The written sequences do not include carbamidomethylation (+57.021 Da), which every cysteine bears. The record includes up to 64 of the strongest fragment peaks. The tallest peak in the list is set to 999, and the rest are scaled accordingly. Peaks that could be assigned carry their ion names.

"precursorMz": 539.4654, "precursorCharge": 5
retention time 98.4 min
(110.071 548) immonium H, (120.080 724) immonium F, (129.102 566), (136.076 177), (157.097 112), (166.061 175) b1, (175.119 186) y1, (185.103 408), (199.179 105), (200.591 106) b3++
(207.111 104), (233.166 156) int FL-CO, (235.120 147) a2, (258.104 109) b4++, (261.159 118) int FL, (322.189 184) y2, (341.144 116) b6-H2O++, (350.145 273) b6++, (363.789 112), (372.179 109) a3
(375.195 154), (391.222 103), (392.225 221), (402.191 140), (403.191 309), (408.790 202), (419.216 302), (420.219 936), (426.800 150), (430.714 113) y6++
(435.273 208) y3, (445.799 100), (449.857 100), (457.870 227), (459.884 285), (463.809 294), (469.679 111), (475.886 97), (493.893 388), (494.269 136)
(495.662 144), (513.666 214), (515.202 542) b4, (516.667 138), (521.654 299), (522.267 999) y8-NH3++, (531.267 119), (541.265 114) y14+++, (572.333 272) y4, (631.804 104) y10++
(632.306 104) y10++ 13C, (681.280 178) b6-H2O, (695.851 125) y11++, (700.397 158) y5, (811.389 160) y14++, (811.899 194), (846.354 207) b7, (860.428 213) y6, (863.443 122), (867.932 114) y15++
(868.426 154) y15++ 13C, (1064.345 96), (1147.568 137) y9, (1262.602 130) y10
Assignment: (+27.99)-HPHDPSFLLSGSKDSSLCQHLFR, 75%
Observed mass: 2692.291 Da

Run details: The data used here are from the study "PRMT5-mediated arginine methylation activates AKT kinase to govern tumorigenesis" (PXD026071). Sample species: Homo sapiens. Conditions of this sample: strain: HEK293T; material: cells; genotype: HA-AKT1 overexpression; time: 48 h post transfection; extract: HA immunoprecipitation, AKT1 gel band. Digestion: trypsin. Measured on Orbitrap Fusion Lumos (HCD).